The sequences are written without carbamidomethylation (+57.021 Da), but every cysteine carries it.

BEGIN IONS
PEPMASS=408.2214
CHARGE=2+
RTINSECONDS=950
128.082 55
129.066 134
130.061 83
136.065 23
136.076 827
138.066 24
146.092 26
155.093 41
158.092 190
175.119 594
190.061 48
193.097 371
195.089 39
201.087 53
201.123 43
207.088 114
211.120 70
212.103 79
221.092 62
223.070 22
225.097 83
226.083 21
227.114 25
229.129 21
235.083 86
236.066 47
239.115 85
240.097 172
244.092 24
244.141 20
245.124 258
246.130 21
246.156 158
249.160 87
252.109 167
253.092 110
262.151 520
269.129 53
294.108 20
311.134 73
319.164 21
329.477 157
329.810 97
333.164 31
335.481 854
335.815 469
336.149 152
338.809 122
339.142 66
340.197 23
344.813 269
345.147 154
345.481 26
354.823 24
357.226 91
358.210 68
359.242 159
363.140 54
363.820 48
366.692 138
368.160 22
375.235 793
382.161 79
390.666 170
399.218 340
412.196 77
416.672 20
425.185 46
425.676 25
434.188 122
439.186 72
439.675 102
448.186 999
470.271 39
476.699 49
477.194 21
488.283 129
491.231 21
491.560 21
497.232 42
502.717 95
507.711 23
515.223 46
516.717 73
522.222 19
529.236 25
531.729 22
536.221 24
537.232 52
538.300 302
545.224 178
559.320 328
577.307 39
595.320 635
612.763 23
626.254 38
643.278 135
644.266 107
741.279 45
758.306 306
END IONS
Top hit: QQAELAR
How sure: very high, 98%
Modified residues: none
Formula: C33H58N12O12
Calculated mass: 814.4297 Da
Mass error: -1.8 ppm
Bond coverage: 5 of 6
Neutral mass: 814.428 Da
Fragment matches: 158.092 y1-NH3; 175.119 y1; 229.129 a2; 239.115 b2-H2O; 240.097 b2-NH3; 246.156 y2; 311.134 b3-NH3; 359.242 y3; 399.218 p-H2O++; 470.271 y4-H2O; 488.283 y4; 559.320 y5

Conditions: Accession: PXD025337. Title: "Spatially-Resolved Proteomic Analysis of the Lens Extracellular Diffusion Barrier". Source organism: Bos taurus. Laser capture microdissection of three cortical regions; soluble and insoluble fractions prepared; reduction, alkylation, Lys-C/trypsin digestion; LC-MS/MS on Q Exactive Plus. The sample: material: lens cortex (laser capture microdissected). Enzyme used for proteolysis: trypsin. Instrument used: Q Exactive Plus. Fragmentation used: HCD.